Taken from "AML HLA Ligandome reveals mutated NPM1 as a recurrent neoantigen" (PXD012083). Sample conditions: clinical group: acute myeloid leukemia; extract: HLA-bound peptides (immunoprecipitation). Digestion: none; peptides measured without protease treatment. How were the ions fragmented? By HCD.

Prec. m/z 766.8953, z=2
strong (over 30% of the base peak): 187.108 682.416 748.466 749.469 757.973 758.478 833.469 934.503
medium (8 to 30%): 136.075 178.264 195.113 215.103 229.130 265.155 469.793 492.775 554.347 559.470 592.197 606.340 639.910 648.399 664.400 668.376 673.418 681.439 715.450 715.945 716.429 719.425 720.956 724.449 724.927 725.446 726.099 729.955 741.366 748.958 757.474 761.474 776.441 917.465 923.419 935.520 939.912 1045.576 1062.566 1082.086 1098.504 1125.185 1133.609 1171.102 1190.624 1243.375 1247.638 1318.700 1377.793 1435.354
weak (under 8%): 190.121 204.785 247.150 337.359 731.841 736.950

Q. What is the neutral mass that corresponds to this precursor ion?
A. 1531.776 Da; that is (m/z − 1.00728) times 2.

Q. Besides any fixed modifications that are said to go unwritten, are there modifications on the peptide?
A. No modification to report.

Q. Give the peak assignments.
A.
y5 606.340
y6 +L 719.425
y7 +G 776.441
y8 +G 833.469
y9 +T 934.503
y10 +Q 1062.566
y11 +A 1133.609
y12 +G 1190.624
y13 +G 1247.638
y14 +A 1318.700
b2 +DV 215.103
a2 187.108

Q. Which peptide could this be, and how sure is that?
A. DVAGGAQTGGLGFNLR
Posterior probability: 0.99